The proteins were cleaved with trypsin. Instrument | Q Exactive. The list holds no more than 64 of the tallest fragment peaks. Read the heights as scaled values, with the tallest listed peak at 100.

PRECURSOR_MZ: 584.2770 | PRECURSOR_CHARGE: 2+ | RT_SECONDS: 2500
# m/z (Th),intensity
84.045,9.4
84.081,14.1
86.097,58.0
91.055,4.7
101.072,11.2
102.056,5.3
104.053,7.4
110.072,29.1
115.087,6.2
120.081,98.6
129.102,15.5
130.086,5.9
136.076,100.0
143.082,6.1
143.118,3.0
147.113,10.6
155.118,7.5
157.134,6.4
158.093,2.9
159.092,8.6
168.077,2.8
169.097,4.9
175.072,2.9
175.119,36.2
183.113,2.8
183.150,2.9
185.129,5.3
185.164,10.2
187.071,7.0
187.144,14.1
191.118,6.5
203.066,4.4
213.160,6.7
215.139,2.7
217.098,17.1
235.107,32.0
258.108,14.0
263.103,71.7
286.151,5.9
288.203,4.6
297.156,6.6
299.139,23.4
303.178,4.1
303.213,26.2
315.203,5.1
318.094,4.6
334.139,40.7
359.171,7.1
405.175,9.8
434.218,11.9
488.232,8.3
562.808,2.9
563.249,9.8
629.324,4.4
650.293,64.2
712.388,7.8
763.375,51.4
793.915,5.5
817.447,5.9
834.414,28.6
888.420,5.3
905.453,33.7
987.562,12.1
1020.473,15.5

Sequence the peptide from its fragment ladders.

The precursor ion (m/z 584.2770, charge 2+) has a neutral mass of 1166.539 Da.

With water plus a proton (19.018) as the starting point, the y ladder from the C-terminus reads:
y1 175.119: +156.101 = R
y2 303.178: +128.059 = Q
y3 434.218: +131.040 = M
y5 650.293: +216.075 = perhaps D + T, or E + S (order unknown)
y6 763.375: +113.082 = L/I
y7 834.414: +71.039 = A
y8 905.453: +71.039 = A
y9 1020.473: +115.020 = D
From: last y ion; to: whole peptide (MH+); difference: 147.07 = F

Start at 1.007 (a proton) and follow the b series from the N-terminus:
b2 263.103: +262.096 = perhaps D + F, or M + M (order unknown)
b3 334.139: +71.036 = A
b4 405.175: +71.036 = A

Together the steps give FDAAL[216.075 Da]MQR, with each open stretch written as its mass. Each L may be isoleucine.

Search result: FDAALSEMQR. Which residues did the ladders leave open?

216.075 = SE (calculated 216.075)
Whole peptide: calculated 1166.539 Da, measured 1166.539.

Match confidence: 0.99
Fragment annotation: 120.08: immonium F, 263.10: b_2, 650.29: y_5, 86.10: immonium L/I, 763.38: y_6, 334.14: b_3, 175.12: y_1, 905.45: y_8, 235.11: a_2, 834.41: y_7, 1020.47: y_9, 258.11: internal DAA, 434.22: y_3, 101.07: immonium Q, 405.18: b_4, 84.05: immonium E-H2O, 104.05: immonium M, 187.07: internal DA, 157.13: internal AL-CO, 115.09: internal AA-CO, 143.08: internal AA, 286.15: y_2-NH3, 185.13: internal AL, 888.42: y_8-NH3, 102.06: immonium E, 303.18: y_2, 158.09: y_1-NH3